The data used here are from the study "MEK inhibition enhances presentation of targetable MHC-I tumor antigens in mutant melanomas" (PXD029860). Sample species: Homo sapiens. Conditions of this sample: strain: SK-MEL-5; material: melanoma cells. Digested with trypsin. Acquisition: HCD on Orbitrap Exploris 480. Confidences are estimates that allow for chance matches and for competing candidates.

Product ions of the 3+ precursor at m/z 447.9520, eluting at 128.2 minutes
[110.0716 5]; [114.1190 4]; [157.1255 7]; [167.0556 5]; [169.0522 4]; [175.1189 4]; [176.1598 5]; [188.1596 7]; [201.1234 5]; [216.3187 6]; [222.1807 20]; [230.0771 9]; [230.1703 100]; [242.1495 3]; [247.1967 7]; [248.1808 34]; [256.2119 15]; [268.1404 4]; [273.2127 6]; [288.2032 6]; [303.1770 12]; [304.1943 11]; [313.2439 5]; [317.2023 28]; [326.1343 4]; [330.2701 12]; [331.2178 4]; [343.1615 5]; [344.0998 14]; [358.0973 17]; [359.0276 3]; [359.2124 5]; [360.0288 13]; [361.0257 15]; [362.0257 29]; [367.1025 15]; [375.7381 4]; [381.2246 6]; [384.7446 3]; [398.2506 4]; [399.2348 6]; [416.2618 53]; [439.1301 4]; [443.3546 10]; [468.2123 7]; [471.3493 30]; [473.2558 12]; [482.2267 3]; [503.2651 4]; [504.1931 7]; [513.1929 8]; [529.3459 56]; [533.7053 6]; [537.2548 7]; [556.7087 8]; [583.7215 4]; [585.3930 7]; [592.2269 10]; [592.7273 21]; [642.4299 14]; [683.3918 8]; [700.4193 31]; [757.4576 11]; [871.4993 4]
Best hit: K[+229.1629]LNDLLAGLR
Estimated confidence: 0.55
Next best: K[+229.1629]LNLDLAGLR (confidence 0.15)
The peaks leave doubt about the order of one residue pair.
Labelled peaks, assuming the first:
[110.0716 5] [?]; [114.1190 4] [?]; [157.1255 7] [?]; [167.0556 5] [?]; [169.0522 4] [?]; [175.1189 4] [y(1)+]; [176.1598 5] [?]; [188.1596 7] [?]; [201.1234 5] [?]; [216.3187 6] [?]; [222.1807 20] [?]; [230.0771 9] [?]; [230.1703 100] [tag ion]; [242.1495 3] [int(LAG)]; [247.1967 7] [?]; [248.1808 34] [?]; [256.2119 15] [?]; [268.1404 4] [?]; [273.2127 6] [?]; [288.2032 6] [y(2)+]; [303.1770 12] [?]; [304.1943 11] [?]; [313.2439 5] [?]; [317.2023 28] [?]; [326.1343 4] [?]; [330.2701 12] [a(1)+]; [331.2178 4] [?]; [343.1615 5] [int(LND)]; [344.0998 14] [?]; [358.0973 17] [?]; [359.0276 3] [?]; [359.2124 5] [?]; [360.0288 13] [?]; [361.0257 15] [?]; [362.0257 29] [?]; [367.1025 15] [?]; [375.7381 4] [?]; [381.2246 6] [?]; [384.7446 3] [?]; [398.2506 4] [b(5)-H2O++]; [399.2348 6] [y(4)-NH3+]; [416.2618 53] [y(4)+]; [439.1301 4] [?]; [443.3546 10] [a(2)+]; [468.2123 7] [?]; [471.3493 30] [b(2)+]; [473.2558 12] [?]; [482.2267 3] [?]; [503.2651 4] [?]; [504.1931 7] [?]; [513.1929 8] [?]; [529.3459 56] [y(5)+]; [533.7053 6] [?]; [537.2548 7] [?]; [556.7087 8] [?]; [583.7215 4] [?]; [585.3930 7] [b(3)+]; [592.2269 10] [?]; [592.7273 21] [?]; [642.4299 14] [y(6)+]; [683.3918 8] [b(4)-NH3+]; [700.4193 31] [b(4)+]; [757.4576 11] [y(7)+]; [871.4993 4] [y(8)+]